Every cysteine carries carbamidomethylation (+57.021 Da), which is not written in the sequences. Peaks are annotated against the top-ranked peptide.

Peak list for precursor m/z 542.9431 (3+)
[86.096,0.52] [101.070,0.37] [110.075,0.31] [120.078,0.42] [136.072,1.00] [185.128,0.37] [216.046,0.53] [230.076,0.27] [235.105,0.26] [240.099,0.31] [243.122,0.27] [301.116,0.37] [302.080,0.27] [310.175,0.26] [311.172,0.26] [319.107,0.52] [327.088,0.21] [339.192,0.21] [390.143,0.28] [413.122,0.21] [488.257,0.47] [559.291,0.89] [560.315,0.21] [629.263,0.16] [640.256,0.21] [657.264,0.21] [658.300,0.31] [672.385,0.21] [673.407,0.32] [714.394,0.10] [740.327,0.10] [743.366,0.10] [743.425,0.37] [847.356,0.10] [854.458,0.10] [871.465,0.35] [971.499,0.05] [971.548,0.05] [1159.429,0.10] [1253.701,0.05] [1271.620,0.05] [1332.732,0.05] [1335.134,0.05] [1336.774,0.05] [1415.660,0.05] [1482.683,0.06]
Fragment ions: y5 at 488.257, y6 +A at 559.291, y7 +L at 672.385, y8 +A at 743.425, y9 +Q at 871.465, b2 +ND at 230.076, b3 +A at 301.116, b6 +EQV at 657.264, y9-NH3 at 854.458, b4-NH3 at 413.122, b6-NH3 at 640.256, immonium L/I at 86.096, immonium Q at 101.070
Putative peptide: NDAEQVVQALAAQGGR (very high, 99%)
Molecular formula: C66H111N23O25 | Calculated monoisotopic mass: 1625.8121 Da | Mass error: -2.9 ppm | Share of listed intensity explained: 38% | Bonds covered: 8 of 15 | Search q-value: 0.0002

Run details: Protease used: trypsin.